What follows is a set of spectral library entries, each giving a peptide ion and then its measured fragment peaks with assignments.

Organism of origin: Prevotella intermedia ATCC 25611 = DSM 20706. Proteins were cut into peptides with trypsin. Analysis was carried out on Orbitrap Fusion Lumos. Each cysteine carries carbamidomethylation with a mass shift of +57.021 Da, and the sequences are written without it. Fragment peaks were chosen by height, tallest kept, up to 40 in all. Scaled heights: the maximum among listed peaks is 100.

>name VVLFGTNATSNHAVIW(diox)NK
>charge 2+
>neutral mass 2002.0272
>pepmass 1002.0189
- mass:120.081, y:13, ion:imm F
- mass:129.102, y:14, ion:y_1-H2O
- mass:171.149, y:52, ion:a_2
- mass:178.246, y:21
- mass:199.144, y:100, ion:b_2
- mass:205.097, y:11, ion:int FG
- mass:233.165, y:10
- mass:261.157, y:26, ion:y_2
- mass:262.119, y:20
- mass:312.228, y:45, ion:b_3
- mass:347.208, y:12
- mass:420.209, y:13
- mass:462.198, y:23, ion:y_3-NH3
- mass:479.225, y:26, ion:y_3
- mass:592.309, y:29, ion:y_4
- mass:619.304, y:14
- mass:691.379, y:20, ion:y_5
- mass:762.414, y:18, ion:y_6
- mass:772.876, y:12, ion:y_14++
- mass:846.912, y:20
- mass:879.420, y:49
- mass:899.476, y:16, ion:y_7
- mass:902.952, y:18, ion:y_16++
- mass:980.467, y:14
- mass:1013.510, y:10, ion:y_8
- mass:1066.527, y:10
- mass:1100.537, y:26
- mass:1184.573, y:10, ion:y_10-NH3
- mass:1201.595, y:24, ion:y_10
- mass:1213.596, y:14
- mass:1272.633, y:22, ion:y_11
- mass:1312.659, y:10, ion:b_13
- mass:1386.673, y:19, ion:y_12
- mass:1387.674, y:19, ion:y_12 isotope
- mass:1411.722, y:12, ion:b_14
- mass:1487.721, y:10, ion:y_13
- mass:1527.727, y:15, ion:y_14-NH3
- mass:1544.743, y:42, ion:y_14
- mass:1691.799, y:11, ion:y_15
- mass:1692.815, y:23
Match probability: 0.90